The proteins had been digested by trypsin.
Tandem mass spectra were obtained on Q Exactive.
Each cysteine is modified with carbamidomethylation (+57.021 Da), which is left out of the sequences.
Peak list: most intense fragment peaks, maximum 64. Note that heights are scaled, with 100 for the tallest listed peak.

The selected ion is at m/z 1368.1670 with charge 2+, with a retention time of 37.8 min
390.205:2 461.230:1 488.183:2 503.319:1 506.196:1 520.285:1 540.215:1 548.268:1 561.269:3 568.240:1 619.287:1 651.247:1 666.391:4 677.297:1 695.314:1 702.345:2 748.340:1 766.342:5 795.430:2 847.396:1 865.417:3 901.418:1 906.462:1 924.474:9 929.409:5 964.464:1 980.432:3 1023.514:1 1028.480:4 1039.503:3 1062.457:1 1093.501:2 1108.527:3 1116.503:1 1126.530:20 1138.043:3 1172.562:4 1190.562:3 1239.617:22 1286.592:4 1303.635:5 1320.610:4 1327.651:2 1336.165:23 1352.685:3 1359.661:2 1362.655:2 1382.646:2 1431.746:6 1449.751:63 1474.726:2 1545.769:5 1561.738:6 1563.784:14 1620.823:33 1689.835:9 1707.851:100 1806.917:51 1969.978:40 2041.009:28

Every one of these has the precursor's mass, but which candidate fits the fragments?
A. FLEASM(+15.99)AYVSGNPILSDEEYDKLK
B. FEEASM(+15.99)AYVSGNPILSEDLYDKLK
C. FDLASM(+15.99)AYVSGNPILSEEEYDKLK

Best fit: A
Totals of matched b and y ions: 24 for A, 2 for B and 4 for C.

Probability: 0.99
Fragment ions:
mz,ion
390.205,b3
461.230,b4
503.319,y4
548.268,b5
666.391,y5
677.297,b6-H2O
695.314,b6
702.345,b7-CH4SO
748.340,b7-H2O
766.342,b7
795.430,y6
865.417,b8-CH4SO
901.418,a8
906.462,y7-H2O
924.474,y7
929.409,b8
1028.480,b9
1039.503,y8
1108.527,y9-H2O
1126.530,y9
1138.043,y20++
1239.617,y10
1286.592,b12
1336.165,precursor-CH4SO++
1352.685,y11
1359.661,precursor-NH3++
1431.746,y12-H2O
1449.751,y12
1545.769,y13-H2O
1563.784,y13
1620.823,y14
1689.835,y15-H2O
1707.851,y15
1806.917,y16
1969.978,y17
2041.009,y18